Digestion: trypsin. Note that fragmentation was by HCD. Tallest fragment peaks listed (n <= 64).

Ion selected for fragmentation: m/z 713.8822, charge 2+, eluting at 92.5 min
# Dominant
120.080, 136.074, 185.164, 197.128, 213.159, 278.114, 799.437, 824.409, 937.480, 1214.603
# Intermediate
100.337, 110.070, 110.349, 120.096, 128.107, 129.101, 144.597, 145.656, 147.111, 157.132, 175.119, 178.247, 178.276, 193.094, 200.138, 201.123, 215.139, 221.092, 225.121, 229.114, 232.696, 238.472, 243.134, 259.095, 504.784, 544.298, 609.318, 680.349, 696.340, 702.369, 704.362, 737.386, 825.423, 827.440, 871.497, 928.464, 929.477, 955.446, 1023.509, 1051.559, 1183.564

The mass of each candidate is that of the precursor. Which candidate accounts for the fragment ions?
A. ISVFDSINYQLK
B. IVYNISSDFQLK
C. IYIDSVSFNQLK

B; IVYNISSDFQLK. Counting the matched b and y ions gives 2 for A, 7 for B and 1 for C.

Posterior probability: 0.99
Labelled peaks:
120.08,imm(F)
129.10,y1-H2O
136.07,imm(Y)
147.11,y1
185.16,a2
213.16,b2
737.39,y6
824.41,y7
937.48,y8
1051.56,y9
1214.60,y10